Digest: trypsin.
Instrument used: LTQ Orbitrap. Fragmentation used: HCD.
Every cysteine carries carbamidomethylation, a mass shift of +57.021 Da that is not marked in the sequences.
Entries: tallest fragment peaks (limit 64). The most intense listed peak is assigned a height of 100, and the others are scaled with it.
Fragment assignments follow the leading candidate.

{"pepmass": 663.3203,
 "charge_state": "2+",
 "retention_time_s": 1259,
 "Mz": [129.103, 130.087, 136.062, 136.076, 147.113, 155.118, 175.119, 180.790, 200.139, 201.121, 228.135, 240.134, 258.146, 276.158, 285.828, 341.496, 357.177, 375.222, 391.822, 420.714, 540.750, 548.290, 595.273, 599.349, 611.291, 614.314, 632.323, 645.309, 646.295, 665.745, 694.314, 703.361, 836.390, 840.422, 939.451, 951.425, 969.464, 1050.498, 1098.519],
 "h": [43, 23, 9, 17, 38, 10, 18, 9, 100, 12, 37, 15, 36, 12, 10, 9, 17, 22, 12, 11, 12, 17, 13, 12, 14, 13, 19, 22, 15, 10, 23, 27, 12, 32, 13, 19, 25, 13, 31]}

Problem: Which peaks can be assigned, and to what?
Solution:
147.113 y_1 +K
276.158 y_2 +E
375.222 y_3 +V
632.323 y_6 +AAD
703.361 y_7 +A
840.422 y_8 +H
420.714 y_8(2+)
969.464 y_9 +E
1098.519 y_10 +E
228.135 b_2 +NI
357.177 b_3 +E
694.314 b_6 +EHA
836.390 b_8 +AA
951.425 b_9 +D
1050.498 b_10 +V
129.103 y_1-18
130.087 y_1-17
258.146 y_2-18
614.314 y_6-18
540.750 y_10-18(2+)
200.139 a_2

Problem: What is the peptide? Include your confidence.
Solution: NIEEHAAADVEK (confidence 0.99)

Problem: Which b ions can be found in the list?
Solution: b2, b3, b6, b8, b9 and b10.